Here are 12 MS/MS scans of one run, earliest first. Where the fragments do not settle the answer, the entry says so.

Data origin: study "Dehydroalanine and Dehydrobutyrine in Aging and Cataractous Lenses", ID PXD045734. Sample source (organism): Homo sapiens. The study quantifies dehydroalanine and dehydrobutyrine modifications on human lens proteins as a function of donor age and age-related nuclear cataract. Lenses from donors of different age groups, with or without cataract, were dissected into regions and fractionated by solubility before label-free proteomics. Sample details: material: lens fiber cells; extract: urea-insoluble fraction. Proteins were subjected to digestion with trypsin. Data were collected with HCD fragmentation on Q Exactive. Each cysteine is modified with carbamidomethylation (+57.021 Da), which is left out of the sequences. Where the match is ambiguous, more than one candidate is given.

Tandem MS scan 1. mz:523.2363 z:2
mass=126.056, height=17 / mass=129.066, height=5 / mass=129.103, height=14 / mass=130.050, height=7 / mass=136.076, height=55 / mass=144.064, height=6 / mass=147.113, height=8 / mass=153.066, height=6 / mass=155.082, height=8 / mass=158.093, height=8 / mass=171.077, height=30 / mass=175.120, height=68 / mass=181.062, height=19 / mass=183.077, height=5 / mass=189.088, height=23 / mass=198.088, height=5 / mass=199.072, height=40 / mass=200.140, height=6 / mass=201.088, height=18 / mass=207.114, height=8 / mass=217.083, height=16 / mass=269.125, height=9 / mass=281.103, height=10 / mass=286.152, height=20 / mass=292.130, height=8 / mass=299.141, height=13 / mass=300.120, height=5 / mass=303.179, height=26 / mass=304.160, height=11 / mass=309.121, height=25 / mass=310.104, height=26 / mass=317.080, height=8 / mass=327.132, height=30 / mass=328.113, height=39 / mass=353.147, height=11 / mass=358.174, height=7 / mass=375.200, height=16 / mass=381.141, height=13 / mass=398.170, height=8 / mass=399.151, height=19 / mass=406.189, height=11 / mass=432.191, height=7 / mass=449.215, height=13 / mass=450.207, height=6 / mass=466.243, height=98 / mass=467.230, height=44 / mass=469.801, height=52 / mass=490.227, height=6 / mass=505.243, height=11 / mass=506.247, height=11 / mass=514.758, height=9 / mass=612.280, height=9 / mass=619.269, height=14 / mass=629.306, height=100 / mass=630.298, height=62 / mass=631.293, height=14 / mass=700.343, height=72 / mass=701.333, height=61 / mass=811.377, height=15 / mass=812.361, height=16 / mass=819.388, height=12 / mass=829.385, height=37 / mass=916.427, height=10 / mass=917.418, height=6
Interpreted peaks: 175.120 = y1 +R; 303.179 = y2 +Q; 466.243 = y3 +Y; 629.306 = y4 +Y; 700.343 = y5 +A; 829.385 = y6 +Q[Deamidated]; 916.427 = y7 +S; 217.083 = b2 +ES; 158.093 = y1-NH3; 286.152 = y2-NH3; 449.215 = y3-NH3; 612.280 = y4-NH3; 812.361 = y6-NH3; 199.072 = b2-H2O; 328.113 = b3-H2O; 399.151 = b4-H2O; 189.088 = a2; 201.088 = Q[Deamidated]A internal; 292.130 = YQ internal; 398.170 = AYY internal; 136.076 = immonium Y
Possible sequences:
* ESQ[Deamidated]AYYQR	90%
PTMs: deamidation on Q3
Error: +6.5 ppm
Cleavages seen: 7 of 7
Observed mass: 1044.458 Da
Order not fixed by the main ion series: none

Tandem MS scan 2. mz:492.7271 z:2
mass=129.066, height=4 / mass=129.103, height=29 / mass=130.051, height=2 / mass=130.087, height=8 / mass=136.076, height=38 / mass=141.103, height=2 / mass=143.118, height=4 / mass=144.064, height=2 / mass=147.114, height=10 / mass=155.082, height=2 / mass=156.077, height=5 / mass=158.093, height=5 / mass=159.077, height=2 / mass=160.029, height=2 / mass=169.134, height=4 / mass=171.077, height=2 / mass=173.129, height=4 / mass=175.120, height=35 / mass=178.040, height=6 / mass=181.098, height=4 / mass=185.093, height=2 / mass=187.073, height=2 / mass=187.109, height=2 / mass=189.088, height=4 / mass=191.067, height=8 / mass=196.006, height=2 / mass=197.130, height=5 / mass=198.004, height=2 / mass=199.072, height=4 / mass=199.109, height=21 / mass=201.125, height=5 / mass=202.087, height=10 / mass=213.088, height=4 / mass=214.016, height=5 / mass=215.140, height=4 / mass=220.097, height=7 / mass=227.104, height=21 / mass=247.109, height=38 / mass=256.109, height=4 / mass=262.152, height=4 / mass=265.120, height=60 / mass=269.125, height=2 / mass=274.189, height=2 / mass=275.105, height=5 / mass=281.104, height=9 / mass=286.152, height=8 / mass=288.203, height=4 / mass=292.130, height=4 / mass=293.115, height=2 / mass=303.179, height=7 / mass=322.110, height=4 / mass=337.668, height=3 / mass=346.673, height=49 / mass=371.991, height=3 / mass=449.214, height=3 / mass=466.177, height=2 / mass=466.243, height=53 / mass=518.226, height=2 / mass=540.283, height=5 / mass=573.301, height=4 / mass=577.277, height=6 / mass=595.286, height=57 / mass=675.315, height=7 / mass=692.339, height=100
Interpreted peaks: 175.120 = y1 +R; 303.179 = y2 +Q; 466.243 = y3 +Y; 595.286 = y4 +E; 692.339 = y5 +P; 346.673 = y5^2+; 293.115 = b2 +EY; 158.093 = y1-NH3; 286.152 = y2-NH3; 449.214 = y3-NH3; 577.277 = y4-H2O; 675.315 = y5-NH3; 337.668 = y5-H2O^2+; 275.105 = b2-H2O; 265.120 = a2; 199.109 = PE-CO internal; 227.104 = PE internal; 292.130 = YQ internal; 518.226 = PEYQ internal; 136.076 = immonium Y
Possible sequences:
* EYPEYQR	99%
PTMs: none
Error: +4.9 ppm
Cleavages seen: 5 of 6
Observed mass: 983.440 Da
Order not fixed by the main ion series: E1-Y2

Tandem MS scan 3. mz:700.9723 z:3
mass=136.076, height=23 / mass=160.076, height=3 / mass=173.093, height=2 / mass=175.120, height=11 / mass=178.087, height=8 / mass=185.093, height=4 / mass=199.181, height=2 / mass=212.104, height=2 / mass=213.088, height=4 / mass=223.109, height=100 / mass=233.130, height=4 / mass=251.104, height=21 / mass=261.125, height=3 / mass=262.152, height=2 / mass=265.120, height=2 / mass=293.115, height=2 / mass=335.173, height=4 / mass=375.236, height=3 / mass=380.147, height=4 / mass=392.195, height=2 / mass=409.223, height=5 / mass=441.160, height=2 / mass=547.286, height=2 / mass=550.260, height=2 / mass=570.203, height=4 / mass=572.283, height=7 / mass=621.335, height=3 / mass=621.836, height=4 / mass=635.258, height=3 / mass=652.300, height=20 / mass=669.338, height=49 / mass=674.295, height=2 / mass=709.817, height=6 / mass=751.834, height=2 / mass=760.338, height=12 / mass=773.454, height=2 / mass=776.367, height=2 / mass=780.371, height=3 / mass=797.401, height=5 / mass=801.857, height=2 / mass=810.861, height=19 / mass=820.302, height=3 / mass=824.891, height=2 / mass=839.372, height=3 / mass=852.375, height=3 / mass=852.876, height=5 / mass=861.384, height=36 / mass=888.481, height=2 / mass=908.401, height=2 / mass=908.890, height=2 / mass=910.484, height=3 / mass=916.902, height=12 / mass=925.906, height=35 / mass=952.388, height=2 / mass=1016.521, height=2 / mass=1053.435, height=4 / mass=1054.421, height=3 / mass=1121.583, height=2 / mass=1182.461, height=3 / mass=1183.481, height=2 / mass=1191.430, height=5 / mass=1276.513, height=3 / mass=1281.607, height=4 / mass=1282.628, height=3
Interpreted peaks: 175.120 = y1 +R; 262.152 = y2 +S; 409.223 = y3 +F; 572.283 = y4 +Y; 669.338 = y5 +P; 335.173 = y5^2+; 797.401 = y6 +Q; 910.484 = y7 +L; 1121.583 = y9 +PN; 1281.607 = y10 +C; 709.817 = y11^2+ +D[Cation:Na]; 760.338 = y12^2+ +T; 810.861 = y13^2+ +T; 861.384 = y14^2+ +T; 925.906 = y15^2+ +E; 251.104 = b2 +SY; 380.147 = b3 +E; 820.302 = b7; 1191.430 = b10 +CPN; 392.195 = y3-NH3; 780.371 = y6-NH3; 801.857 = y13-H2O^2+; 852.375 = y14-H2O^2+; 852.876 = y14-NH3^2+; 916.902 = y15-H2O^2+; 223.109 = a2; 212.104 = PN internal; 233.130 = PY-CO internal; 261.125 = PY internal; 265.120 = YE-CO internal; 293.115 = YE internal; 441.160 = TTTD[Cation:Na] internal; 136.076 = immonium Y
Possible sequences:
* SYETTTDCPNLQPYFSR, carrying a sodium ion in place of a proton (+21.982 Da) at an undetermined site	90%
Observed mass: 2099.895 Da

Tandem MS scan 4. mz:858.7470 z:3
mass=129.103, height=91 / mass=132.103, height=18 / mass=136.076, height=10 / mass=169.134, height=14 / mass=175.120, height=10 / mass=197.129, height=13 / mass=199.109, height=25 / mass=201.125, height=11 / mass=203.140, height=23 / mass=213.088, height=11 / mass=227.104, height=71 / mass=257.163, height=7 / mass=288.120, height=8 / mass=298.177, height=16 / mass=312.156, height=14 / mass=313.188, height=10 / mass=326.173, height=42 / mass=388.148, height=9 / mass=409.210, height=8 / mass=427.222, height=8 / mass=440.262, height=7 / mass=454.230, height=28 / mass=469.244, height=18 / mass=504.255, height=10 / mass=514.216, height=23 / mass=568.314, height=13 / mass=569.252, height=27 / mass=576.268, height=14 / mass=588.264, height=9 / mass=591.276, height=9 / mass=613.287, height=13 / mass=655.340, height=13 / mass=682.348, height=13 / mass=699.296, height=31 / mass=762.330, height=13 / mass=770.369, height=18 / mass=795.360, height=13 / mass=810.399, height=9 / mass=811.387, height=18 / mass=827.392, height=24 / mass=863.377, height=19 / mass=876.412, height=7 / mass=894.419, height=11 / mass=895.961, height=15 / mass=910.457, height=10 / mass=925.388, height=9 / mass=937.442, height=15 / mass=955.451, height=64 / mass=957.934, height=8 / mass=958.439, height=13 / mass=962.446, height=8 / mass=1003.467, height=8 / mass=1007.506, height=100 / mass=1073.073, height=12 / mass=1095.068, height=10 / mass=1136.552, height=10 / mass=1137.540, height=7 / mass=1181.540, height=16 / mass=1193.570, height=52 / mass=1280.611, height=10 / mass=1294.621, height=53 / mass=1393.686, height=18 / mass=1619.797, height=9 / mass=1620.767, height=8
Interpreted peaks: 132.103 = y1 +L; 203.140 = y2 +A; 1137.540 = y10; 1620.767 = y15; 257.163 = b3 +GAK; 469.244 = b5 +PD; 568.314 = b6 +V; 655.340 = b7 +S; 958.439 = b19^2+; 313.188 = y3-H2O; 937.442 = b10-NH3
Possible sequences:
* GAKPDVSNGQPEVTGEPVELNTQAL, carrying an aluminium ion in place of three protons (+23.958 Da) at an undetermined site	40%
Observed mass: 2573.219 Da

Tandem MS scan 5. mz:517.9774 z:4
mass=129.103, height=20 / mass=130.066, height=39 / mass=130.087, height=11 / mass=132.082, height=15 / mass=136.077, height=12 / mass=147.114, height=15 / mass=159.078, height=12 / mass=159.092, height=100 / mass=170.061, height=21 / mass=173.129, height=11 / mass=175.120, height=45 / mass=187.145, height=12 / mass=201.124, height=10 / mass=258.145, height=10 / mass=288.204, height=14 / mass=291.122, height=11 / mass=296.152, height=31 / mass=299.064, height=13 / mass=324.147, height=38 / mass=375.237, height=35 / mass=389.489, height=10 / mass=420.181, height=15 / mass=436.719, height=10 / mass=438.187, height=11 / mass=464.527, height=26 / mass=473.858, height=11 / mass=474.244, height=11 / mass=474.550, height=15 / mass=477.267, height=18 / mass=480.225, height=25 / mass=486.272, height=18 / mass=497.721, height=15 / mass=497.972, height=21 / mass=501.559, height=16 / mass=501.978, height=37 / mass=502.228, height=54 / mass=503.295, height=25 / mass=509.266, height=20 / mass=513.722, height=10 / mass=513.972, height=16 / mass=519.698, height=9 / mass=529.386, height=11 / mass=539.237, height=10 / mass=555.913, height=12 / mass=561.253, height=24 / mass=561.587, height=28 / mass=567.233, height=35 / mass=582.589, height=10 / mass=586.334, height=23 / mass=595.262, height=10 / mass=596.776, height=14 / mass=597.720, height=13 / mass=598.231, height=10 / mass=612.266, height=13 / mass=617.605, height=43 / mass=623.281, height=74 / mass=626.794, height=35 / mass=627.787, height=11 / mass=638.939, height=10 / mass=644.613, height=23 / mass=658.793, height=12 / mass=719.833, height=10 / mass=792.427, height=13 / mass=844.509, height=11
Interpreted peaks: none made
Possible sequences: not identified
Observed mass: 2067.880 Da

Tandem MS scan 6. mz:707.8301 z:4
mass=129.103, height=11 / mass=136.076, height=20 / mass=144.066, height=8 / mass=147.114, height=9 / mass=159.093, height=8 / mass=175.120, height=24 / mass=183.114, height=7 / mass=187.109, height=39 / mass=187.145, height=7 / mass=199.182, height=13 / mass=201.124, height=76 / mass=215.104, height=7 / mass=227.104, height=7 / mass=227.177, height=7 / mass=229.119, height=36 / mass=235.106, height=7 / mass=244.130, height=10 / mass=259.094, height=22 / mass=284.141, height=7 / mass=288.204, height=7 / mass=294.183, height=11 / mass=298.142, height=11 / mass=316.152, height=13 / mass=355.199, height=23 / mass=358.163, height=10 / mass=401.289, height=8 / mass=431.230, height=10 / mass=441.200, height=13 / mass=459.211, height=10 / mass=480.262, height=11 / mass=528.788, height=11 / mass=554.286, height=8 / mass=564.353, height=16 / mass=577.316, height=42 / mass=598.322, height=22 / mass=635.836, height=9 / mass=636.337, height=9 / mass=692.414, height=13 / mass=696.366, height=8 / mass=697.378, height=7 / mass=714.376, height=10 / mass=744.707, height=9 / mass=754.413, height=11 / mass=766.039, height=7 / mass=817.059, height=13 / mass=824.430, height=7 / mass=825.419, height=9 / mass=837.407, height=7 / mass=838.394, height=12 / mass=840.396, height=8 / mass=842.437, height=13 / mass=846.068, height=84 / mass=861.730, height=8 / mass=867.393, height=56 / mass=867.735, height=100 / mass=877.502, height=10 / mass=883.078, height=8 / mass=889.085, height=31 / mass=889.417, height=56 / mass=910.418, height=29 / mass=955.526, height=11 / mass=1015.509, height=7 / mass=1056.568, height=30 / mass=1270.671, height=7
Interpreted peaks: 175.120 = y1 +R; 288.204 = y2 +L; 401.289 = y3 +L; 564.353 = y4 +Y; 692.414 = y5 +Q; 766.039 = y17^3+; 838.394 = y19^3+ +GC; 910.418 = y21^3+ +ES; 229.119 = b2 +VE; 316.152 = b3 +S; 298.142 = b3-H2O; 201.124 = a2; 136.076 = immonium Y; 159.093 = immonium W
Possible sequences:
* VESGCWM[Oxidation]LYERPNYQGQQYLLR with a sodium ion in place of a proton (+21.982 Da) (unlocalised)	30%
* VESGCWMLYERP[Oxidation]NYQGQQYLLR and a sodium ion in place of a proton (+21.982 Da), position not fixed by the fragments	5%
Observed mass: 2827.291 Da

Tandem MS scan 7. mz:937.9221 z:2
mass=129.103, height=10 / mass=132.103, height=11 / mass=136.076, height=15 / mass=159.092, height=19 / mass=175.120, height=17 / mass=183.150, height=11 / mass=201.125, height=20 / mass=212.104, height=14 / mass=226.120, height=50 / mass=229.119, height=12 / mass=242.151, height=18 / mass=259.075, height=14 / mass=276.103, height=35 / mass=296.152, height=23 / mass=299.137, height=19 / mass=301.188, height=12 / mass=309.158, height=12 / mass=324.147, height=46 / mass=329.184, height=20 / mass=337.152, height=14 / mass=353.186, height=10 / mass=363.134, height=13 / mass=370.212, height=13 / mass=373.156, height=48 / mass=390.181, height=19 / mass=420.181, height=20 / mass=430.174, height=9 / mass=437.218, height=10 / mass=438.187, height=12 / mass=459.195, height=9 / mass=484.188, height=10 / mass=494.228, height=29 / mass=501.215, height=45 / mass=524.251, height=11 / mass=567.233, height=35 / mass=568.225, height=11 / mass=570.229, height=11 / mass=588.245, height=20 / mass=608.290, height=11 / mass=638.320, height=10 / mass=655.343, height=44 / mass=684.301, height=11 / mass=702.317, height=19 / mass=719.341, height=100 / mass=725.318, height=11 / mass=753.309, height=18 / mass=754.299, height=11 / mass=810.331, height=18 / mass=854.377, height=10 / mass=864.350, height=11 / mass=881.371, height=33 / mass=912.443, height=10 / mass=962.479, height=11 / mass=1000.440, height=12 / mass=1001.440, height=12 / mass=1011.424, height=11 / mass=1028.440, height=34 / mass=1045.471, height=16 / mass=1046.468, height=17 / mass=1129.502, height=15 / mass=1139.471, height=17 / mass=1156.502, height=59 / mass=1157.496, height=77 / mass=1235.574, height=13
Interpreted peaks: 132.103 = y1 +L; 494.228 = y4 +M[Oxidation]QS; 719.341 = y6 +PQ; 324.147 = b2 +HW; 438.187 = b3 +N; 567.233 = b4 +E; 753.309 = b5 +W; 810.331 = b6 +G; 881.371 = b7 +A; 1028.440 = b8 +F; 1156.502 = b9 +Q; 201.125 = y2-H2O; 329.184 = y3-H2O; 655.343 = y6-CH4SO; 702.317 = y6-NH3; 420.181 = b3-H2O; 864.350 = b7-NH3; 1011.424 = b8-NH3; 1139.471 = b9-NH3; 296.152 = a2; 725.318 = a5; 1000.440 = a8; 226.120 = QP internal; 276.103 = QM[Oxidation] internal; 363.134 = M[Oxidation]QS internal; 373.156 = PQM[Oxidation] internal; 430.174 = WNE internal; 501.215 = QPQM[Oxidation] internal; 588.245 = PQM[Oxidation]QS internal; 159.092 = immonium W; 1001.440 = a8 isotope; 1157.496 = b9 isotope
Possible sequences:
* HWNEWGAFQPQM[Oxidation]QSL	98%
PTMs: oxidation on M12
Error: +4.8 ppm
Cleavages seen: 10 of 14
Observed mass: 1873.830 Da
Order not fixed by the main ion series: H1-W2, P10-Q11, M12-S14

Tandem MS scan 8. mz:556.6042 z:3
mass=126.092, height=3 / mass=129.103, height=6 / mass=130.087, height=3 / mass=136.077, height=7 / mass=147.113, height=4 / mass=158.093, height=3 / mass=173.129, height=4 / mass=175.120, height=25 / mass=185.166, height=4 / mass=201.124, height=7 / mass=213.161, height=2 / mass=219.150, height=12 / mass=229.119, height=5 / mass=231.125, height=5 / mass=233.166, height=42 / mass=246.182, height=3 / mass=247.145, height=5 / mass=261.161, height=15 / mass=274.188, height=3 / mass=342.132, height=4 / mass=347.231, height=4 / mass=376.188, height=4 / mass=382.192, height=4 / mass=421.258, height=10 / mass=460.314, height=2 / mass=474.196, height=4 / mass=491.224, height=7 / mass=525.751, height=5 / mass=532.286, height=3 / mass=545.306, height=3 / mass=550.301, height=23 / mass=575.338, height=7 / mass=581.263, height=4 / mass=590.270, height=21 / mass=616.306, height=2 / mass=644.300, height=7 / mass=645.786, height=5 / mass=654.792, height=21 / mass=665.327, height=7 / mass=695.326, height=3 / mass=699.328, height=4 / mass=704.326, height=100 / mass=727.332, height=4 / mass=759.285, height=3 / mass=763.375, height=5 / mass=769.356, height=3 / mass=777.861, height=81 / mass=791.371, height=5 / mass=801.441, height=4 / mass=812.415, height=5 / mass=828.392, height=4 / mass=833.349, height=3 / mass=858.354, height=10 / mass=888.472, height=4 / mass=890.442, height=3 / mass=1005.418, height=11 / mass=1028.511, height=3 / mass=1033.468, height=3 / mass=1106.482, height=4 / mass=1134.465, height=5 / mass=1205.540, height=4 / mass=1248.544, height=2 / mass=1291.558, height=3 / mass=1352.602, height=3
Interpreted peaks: 175.120 = y1 +R; 274.188 = y2 +V; 421.258 = y3 +F; 550.301 = y4 +E; 665.327 = y5 +D; 828.392 = y6 +Y; 1028.511 = y8 +SI; 590.270 = y9^2+ +E[Cation:Na]; 654.792 = y10^2+ +E; 704.326 = y11^2+ +V; 777.861 = y12^2+ +F; 261.161 = b2 +IF; 727.332 = b6; 158.093 = y1-NH3; 532.286 = y4-H2O; 581.263 = y9-H2O^2+; 1291.558 = y10-NH3; 645.786 = y10-H2O^2+; 695.326 = y11-H2O^2+; 233.166 = a2; 173.129 = SI-CO internal; 201.124 = SI internal; 219.150 = FV-CO internal; 229.119 = VE internal; 247.145 = FV internal; 376.188 = FVE internal; 136.077 = immonium Y
Possible sequences:
* IFVEESIYDEFVR with a sodium ion in place of a proton (+21.982 Da); the site is not settled	90%
Observed mass: 1666.791 Da

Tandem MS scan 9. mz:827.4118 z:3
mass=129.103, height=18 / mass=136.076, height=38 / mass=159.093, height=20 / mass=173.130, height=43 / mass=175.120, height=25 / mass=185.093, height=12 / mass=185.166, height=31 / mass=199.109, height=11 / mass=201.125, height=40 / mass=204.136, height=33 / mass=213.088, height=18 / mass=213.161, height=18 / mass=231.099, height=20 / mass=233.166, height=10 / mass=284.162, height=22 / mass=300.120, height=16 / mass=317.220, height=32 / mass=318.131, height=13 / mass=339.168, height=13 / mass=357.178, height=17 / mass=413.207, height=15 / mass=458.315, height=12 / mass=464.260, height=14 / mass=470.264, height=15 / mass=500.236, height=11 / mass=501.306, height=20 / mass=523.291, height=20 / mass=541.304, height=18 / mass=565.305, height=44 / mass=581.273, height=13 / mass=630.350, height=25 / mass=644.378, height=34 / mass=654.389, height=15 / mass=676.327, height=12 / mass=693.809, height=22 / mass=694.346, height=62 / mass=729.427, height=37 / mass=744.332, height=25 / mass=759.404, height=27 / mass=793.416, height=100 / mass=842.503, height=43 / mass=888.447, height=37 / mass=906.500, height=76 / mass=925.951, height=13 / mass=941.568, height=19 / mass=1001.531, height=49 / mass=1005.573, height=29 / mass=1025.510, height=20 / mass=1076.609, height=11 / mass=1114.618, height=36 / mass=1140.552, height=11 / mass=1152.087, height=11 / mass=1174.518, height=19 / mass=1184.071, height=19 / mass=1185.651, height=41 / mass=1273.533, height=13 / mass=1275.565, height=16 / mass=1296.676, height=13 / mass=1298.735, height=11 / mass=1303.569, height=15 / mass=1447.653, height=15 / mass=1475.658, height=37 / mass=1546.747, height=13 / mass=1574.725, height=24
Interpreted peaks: 204.136 = y2 +GK; 317.220 = y3 +I; 464.260 = y4 +M[Oxidation]; 565.305 = y5 +T; 694.346 = y6 +E; 793.416 = y7 +V; 906.500 = y8 +I; 1005.573 = y9 +V; 1076.609 = y10 +A; 1025.510 = y18^2+; 1140.552 = y20^2+ +TE; 1184.071 = y21^2+ +S; 201.125 = b2 +IS; 1303.569 = b11; 1475.658 = b13 +TA; 1574.725 = b14 +V; 129.103 = y1-H2O; 501.306 = y5-CH4SO; 630.350 = y6-CH4SO; 339.168 = y6-NH3^2+; 842.503 = y8-CH4SO; 941.568 = y9-CH4SO; 284.162 = b3-H2O; 413.207 = b4-H2O; 500.236 = b5-H2O; 173.130 = a2; 185.166 = VI-CO internal; 213.088 = TE-H2O internal; 213.161 = VI internal; 231.099 = TE internal; 300.120 = STE-H2O internal; 318.131 = STE internal; 136.076 = immonium Y
Possible sequences:
* ISTESIQTYEETAVIVETM[Oxidation]IGK plus a sodium ion in place of a proton (+21.982 Da), site not determined	90%
Observed mass: 2479.214 Da

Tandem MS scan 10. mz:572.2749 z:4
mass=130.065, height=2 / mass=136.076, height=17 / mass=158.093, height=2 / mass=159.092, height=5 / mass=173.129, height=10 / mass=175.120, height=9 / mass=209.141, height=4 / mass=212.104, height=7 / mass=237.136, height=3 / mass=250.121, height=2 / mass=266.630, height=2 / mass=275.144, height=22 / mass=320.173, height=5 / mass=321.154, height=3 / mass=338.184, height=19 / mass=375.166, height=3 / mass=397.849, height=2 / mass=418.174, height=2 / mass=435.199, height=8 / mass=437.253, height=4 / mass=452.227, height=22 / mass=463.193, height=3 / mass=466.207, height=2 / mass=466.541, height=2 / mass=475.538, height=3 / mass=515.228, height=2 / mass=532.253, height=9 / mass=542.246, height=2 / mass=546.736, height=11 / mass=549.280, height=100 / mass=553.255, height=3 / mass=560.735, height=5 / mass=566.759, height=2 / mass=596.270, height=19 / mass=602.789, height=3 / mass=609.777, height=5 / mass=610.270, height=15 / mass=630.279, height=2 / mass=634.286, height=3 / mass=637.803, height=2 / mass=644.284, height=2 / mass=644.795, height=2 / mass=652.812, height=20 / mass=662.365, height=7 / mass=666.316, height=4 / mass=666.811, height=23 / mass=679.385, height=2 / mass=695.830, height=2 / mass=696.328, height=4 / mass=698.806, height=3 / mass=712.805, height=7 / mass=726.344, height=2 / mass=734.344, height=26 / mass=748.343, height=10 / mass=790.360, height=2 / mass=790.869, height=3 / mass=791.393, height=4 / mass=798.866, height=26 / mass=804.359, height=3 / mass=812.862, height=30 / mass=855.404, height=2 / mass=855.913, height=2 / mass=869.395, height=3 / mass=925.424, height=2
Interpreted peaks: none made
Possible sequences: unassigned
Observed mass: 2285.070 Da

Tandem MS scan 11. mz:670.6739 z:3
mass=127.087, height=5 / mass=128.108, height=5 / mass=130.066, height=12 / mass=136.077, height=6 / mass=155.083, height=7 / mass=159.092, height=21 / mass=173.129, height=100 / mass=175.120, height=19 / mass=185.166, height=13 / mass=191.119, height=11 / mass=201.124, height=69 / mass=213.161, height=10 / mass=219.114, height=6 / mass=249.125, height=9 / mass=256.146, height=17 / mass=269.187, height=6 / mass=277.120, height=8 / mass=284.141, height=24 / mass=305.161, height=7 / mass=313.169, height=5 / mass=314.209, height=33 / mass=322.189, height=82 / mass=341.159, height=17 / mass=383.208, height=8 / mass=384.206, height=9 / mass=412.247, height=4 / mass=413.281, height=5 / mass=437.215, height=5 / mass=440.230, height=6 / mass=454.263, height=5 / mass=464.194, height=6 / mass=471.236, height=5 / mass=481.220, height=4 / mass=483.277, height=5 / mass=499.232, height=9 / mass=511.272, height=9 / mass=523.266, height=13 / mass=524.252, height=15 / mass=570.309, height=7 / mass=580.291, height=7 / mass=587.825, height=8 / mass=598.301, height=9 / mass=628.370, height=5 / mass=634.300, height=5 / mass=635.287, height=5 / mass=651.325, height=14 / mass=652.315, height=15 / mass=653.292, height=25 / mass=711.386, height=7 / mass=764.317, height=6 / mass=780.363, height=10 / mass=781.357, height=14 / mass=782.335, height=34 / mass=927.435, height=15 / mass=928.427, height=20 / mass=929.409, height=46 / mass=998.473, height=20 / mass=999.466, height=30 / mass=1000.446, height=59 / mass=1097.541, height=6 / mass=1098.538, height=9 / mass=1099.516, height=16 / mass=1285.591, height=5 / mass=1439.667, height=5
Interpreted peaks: 175.120 = y1 +R; 322.189 = y2 +F; 437.215 = y3 +N[Deamidated]; 219.114 = y3^2+; 524.252 = y4 +S; 653.292 = y5 +Q[Deamidated]; 782.335 = y6 +E; 929.409 = y7 +F; 1000.446 = y8 +A; 1099.516 = y9 +V; 1285.591 = y10 +W; 1439.667 = y12 +GP; 201.124 = b2 +SI; 314.209 = b3 +I; 413.281 = b4 +V; 628.370 = b7 +SAG; 305.161 = y2-NH3; 635.287 = y5-H2O; 634.300 = y10-H2O^2+; 173.129 = a2; 127.087 = GP-CO internal; 155.083 = GP internal; 185.166 = IV-CO internal; 213.161 = IV internal; 249.125 = FE-CO internal; 256.146 = PW-CO internal; 277.120 = FE internal; 284.141 = PW internal; 383.208 = PWV internal; 440.230 = GPWV internal; 159.092 = immonium W
Possible sequences:
* SIIVSAGPWVAFEQ[Deamidated]SN[Deamidated]FR	90%
PTMs: deamidation on Q14 and deamidation on N16
Error: +5.2 ppm
Cleavages seen: 15 of 17
Observed mass: 2009.000 Da
Order not fixed by the main ion series: S1-I2, S5-A6

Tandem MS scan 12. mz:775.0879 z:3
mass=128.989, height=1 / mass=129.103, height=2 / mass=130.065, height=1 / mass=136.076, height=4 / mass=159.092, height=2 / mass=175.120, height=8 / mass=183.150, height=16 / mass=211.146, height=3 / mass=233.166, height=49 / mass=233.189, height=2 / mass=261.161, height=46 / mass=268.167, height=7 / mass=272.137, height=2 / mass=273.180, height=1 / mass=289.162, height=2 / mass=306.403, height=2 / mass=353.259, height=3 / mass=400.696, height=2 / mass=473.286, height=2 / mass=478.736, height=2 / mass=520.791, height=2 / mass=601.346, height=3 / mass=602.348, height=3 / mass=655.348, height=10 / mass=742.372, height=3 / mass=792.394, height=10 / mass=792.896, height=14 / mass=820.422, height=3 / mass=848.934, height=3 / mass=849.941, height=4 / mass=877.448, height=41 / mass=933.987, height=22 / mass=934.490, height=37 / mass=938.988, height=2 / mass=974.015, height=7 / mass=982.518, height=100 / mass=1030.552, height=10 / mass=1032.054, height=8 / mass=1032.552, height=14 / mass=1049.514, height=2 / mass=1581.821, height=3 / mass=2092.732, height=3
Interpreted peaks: 175.120 = y1 +R; 289.162 = y2 +N; 473.286 = y4 +AL; 601.346 = y5 +Q; 934.490 = y8 +FGE; 792.394 = y14^2+; 848.934 = y15^2+ +I; 877.448 = y16^2+ +G; 933.987 = y17^2+ +L; 982.518 = y18^2+ +P; 655.348 = y18^3+; 1032.054 = y19^2+ +V; 261.161 = b2 +FL; 272.137 = y2-NH3; 974.015 = y18-NH3^2+; 233.166 = a2; 183.150 = PL-CO internal; 211.146 = PL internal; 268.167 = PLG internal; 792.896 = y14^2+ isotope; 1032.552 = y19^2+ isotope
Possible sequences:
* FLVPLGITNIAIDFGEQALNR with a sodium ion in place of a proton (+21.982 Da) (unlocalised)	90%
Observed mass: 2322.242 Da